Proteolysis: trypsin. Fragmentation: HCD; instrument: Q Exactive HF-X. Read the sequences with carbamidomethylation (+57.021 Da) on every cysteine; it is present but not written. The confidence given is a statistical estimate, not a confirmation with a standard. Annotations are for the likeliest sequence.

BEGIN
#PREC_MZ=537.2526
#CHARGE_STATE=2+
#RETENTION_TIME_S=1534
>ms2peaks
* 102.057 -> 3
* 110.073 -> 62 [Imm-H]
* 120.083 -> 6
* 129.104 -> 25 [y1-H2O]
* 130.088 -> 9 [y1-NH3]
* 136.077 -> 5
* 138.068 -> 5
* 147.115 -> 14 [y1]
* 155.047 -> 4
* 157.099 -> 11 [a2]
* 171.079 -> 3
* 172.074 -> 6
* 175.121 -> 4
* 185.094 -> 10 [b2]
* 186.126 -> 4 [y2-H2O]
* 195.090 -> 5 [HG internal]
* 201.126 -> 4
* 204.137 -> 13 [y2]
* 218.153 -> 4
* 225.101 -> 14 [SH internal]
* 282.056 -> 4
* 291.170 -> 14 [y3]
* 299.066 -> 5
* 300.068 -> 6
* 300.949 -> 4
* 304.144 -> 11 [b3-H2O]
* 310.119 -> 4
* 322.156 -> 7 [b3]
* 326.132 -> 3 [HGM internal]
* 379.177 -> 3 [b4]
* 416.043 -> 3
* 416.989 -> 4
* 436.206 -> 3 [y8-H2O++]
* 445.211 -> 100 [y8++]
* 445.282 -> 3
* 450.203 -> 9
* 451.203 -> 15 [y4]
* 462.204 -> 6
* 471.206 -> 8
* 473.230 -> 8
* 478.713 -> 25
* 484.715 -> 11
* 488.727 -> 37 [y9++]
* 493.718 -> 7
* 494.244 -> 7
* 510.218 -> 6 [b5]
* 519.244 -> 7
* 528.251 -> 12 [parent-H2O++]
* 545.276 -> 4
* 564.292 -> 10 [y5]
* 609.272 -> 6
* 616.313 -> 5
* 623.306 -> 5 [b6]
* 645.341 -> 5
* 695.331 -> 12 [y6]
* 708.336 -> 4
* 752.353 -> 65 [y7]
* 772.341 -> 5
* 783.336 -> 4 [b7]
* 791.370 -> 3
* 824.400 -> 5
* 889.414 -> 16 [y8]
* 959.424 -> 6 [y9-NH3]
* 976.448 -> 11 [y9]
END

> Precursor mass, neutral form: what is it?
The m/z less the proton mass (1.00728), all multiplied by 2, is 1072.491 Da.

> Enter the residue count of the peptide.
The peptide is 10 residues long.

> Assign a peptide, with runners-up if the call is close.
  PSHGMICSGK	very strong, 99%

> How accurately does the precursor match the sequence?
Calculated m/z 537.2470 implies an error of +10.5 ppm.

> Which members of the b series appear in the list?
b2, b3, b4, b5, b6 and b7.

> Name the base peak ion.
The signal at m/z 445.211 corresponds to y8++, namely the last 8 residues (HGMICSGK), charge 2+.

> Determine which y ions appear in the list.
y1, y2, y3, y4, y5, y6, y7, y8 and y9.